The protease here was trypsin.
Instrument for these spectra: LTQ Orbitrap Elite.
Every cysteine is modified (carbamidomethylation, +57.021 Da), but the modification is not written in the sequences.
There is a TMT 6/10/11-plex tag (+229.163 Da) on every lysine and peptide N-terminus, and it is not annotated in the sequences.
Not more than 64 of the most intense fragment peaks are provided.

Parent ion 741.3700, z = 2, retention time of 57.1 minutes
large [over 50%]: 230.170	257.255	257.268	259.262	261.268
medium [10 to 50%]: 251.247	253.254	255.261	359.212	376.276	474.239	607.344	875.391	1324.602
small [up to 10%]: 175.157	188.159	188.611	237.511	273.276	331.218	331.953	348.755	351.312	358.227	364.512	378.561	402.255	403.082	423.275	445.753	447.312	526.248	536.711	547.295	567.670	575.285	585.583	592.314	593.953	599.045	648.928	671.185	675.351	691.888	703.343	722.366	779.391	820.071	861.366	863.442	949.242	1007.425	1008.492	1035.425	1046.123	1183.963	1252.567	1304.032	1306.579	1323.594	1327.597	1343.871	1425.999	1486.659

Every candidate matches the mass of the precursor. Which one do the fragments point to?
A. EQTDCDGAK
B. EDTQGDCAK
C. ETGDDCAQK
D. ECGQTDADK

EDTQGDCAK, labeled B. Matches among the b and y ions: 6 for A, 12 for B, 2 for C and 2 for D.

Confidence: almost certain, 99%
Ions assigned:
230.170,cleaved tag
474.239,b2
875.391,b6
607.344,y3
359.212,b1
376.276,y1
331.218,a1
779.391,y5
1008.492,y7
1007.425,a7
1035.425,b7
703.343,b4
575.285,b3
447.312,y2
675.351,a4
547.295,a3
722.366,y4